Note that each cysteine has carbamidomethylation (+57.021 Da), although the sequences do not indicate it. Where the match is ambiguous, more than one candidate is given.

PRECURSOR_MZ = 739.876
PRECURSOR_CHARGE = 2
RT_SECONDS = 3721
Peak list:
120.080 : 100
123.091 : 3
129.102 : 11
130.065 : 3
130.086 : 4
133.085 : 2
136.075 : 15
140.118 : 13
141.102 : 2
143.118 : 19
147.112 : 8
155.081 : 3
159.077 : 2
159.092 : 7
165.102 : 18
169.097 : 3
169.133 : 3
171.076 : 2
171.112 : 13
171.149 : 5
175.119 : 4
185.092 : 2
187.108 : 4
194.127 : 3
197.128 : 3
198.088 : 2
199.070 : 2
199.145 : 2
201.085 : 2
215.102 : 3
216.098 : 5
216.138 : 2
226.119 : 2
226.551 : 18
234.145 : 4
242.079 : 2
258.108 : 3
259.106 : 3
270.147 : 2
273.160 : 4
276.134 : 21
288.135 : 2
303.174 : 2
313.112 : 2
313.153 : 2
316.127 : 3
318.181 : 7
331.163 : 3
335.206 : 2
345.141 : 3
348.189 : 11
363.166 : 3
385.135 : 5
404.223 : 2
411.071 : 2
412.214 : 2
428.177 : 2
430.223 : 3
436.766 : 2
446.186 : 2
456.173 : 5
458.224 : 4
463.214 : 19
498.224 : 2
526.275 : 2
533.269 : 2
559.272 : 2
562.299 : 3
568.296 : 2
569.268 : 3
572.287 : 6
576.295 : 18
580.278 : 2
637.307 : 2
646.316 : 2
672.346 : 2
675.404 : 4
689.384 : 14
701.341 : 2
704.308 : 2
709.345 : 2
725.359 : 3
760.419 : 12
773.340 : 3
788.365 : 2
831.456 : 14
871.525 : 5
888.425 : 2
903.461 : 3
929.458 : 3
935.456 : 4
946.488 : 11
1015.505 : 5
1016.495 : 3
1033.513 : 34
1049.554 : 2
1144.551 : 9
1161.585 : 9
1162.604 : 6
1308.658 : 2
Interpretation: GLFQSDAALLDNSK (confidence 99%)
PTMs: none | Molecular formula: C64H103N17O23 | Share of listed intensity explained: 63% | Backbone bonds with an ion: 12 of 13 | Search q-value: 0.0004
Fragment ions: 120.080 -> F immonium | 129.102 -> y1-H2O | 130.086 -> y1-NH3 | 143.118 -> a2 | 147.112 -> y1 | 171.112 -> b2 | 198.088 -> QS-H2O internal | 216.098 -> QS internal | 216.138 -> y2-H2O | 234.145 -> y2 | 258.108 -> DAA internal | 276.134 -> FQ internal | 318.181 -> b3 | 331.163 -> y3-NH3 | 345.141 -> SDAA internal | 348.189 -> y3 | 363.166 -> FQS internal | 446.186 -> y4-NH3 | 463.214 -> y4 | 533.269 -> b5 | 559.272 -> y5-NH3 | 572.287 -> y11-H2O++ | 576.295 -> y5 | 646.316 -> y12-NH3++ | 672.346 -> y6-NH3 | 689.384 -> y6 | 760.419 -> y7 | 773.340 -> b8-NH3 | 831.456 -> y8 | 903.461 -> b9 | 929.458 -> y9-NH3 | 946.488 -> y9 | 1015.505 -> y10-H2O | 1016.495 -> y10-NH3 | 1033.513 -> y10 | 1144.551 -> y11-NH3 | 1161.585 -> y11 | 1308.658 -> y12

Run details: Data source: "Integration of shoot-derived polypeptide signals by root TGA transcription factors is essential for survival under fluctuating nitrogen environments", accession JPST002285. Taxon: Arabidopsis thaliana. The study asks how root TGA1 and TGA4 transcription factors integrate shoot-derived nitrogen deficiency signals (CEPD1, CEPD2, CEPDL2) and sufficiency signals (GrxS1-S8) to regulate high-affinity nitrate uptake in Arabidopsis. Enzymatic digestion was performed using trypsin. The fragmentation method was HCD, and the measurements were made on Orbitrap Exploris 480.